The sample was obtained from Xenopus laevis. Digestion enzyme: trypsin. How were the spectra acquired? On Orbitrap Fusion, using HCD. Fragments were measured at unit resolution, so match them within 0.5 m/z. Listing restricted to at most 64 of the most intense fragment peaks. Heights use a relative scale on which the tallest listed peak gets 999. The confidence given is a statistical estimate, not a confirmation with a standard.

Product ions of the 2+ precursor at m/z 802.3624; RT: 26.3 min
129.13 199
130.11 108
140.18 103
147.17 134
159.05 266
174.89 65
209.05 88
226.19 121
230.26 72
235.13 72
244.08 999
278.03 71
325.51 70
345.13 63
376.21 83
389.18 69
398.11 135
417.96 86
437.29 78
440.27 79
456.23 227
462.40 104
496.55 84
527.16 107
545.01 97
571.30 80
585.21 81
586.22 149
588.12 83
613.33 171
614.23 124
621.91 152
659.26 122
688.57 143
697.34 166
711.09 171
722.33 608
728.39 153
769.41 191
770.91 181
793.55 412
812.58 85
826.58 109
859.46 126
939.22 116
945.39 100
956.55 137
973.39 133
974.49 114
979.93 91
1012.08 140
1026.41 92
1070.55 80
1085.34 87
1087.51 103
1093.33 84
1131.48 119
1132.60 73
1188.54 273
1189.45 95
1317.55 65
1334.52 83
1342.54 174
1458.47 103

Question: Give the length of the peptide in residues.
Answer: The peptide has 14 residues.

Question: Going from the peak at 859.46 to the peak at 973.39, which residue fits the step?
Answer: Gap: 113.93 | Match: asparagine (N) | Residue mass: 114.04

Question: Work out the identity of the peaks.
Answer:
147.17 → y1
244.08 → y2
456.23 → y4
527.16 → y5
728.39 → y7
859.46 → y8
973.39 → y9
1087.51 → y10
1188.54 → y11
230.26 → b2
129.13 → y1-18
226.19 → y2-18
1070.55 → y10-17
398.11 → b3-18
613.33 → b5-18
945.39 → b8-18
1131.48 → b10-17
1342.54 → b12-18
793.55 → precursor-18^2
159.05 → imm(W)
1132.60 → b10-17 M+1
1189.45 → y11 M+1

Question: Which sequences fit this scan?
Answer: QTWTNNMSNAPDPK
Posterior probability: 99%

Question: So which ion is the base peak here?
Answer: Ion: y2. m/z: 244.08. Corresponds to the last 2 residues (PK), charge 1+.